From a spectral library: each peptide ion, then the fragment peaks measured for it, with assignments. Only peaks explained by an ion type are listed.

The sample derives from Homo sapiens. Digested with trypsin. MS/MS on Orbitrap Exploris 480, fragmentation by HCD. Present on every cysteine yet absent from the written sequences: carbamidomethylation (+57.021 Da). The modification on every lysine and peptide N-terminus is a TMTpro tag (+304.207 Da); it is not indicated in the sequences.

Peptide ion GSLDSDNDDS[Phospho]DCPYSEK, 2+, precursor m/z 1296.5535
305.214	39	tag ion
362.236	30	b1
449.268	30	b2
451.320	100	y1
534.358	12	a3
562.352	31	b3
580.362	42	y2
667.394	58	y3
677.379	98	b4
764.408	15	b5
830.460	17	y4
879.445	44	b6
927.511	92	y5
993.489	17	b7
1087.543	64	y6
1108.513	33	b8
1202.567	16	y7
1223.534	19	b9
1247.569	55	precursor-H3PO4(2+)
1271.598	26	y8-H3PO4
1386.617	11	y9-H3PO4
1407.591	39	b11-H3PO4
1567.620	10	b12-H3PO4
1615.679	11	y11-H3PO4
ID confidence: 99%

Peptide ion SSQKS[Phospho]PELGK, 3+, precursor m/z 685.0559
305.215	40	tag ion
392.247	14	b1
451.320	47	y1
479.280	8	b2
508.341	58	y2
520.325	10	b4(2+)
554.834	87	b5-H3PO4(2+)
607.339	22	b3
621.426	33	y3
652.395	100	precursor-H3PO4(3+)
667.882	10	b7-H3PO4(2+)
724.425	10	b8-H3PO4(2+)
847.521	72	y5
916.545	16	y6-H3PO4
1108.665	10	b5-H3PO4
ID confidence: 99%

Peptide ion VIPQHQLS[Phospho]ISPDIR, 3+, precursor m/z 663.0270
110.071	87	Imm-H
158.092	4	y1-NH3
175.119	22	y1
213.087	5	int. PD
226.119	7	int. PQ
266.125	10	int. QH
271.176	7	y2-NH3
288.203	100	y2
305.214	9	tag ion
376.288	9	a1
404.283	39	b1
440.274	8	b5(2+)
483.257	7	y4-NH3
491.237	4	int. PQHQ
500.281	8	y4
504.301	18	b6(2+)
517.367	82	b2
560.844	5	b7(2+)
574.314	3	y10-H3PO4(2+)
587.313	13	y5
595.357	8	b8-H3PO4(2+)
700.399	8	y6
714.481	7	a4
742.478	50	b4
769.421	19	y7-H3PO4
879.539	4	b5
882.504	36	y8-H3PO4
1010.563	15	y9-H3PO4
1147.617	6	y10-H3PO4
1372.736	6	y12-H3PO4
1373.732	7	y12-H3PO4 M+1
ID confidence: 99%

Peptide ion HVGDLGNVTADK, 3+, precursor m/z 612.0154
110.071	16	Imm-H
299.686	11	b3(2+)
305.215	33	tag ion
357.199	97	b4(2+)
413.741	20	b5(2+)
414.278	10	a1
442.250	32	b6(2+)
442.276	33	b1
451.320	100	y1
499.272	59	b7(2+)
541.342	19	b2
548.807	8	b8(2+)
566.347	39	y2
598.363	8	b3
610.325	7	y9-NH3(2+)
637.382	41	y3
713.389	32	b4
738.431	45	y4
826.474	8	b5
883.494	9	b6
997.539	9	b7
ID confidence: 99%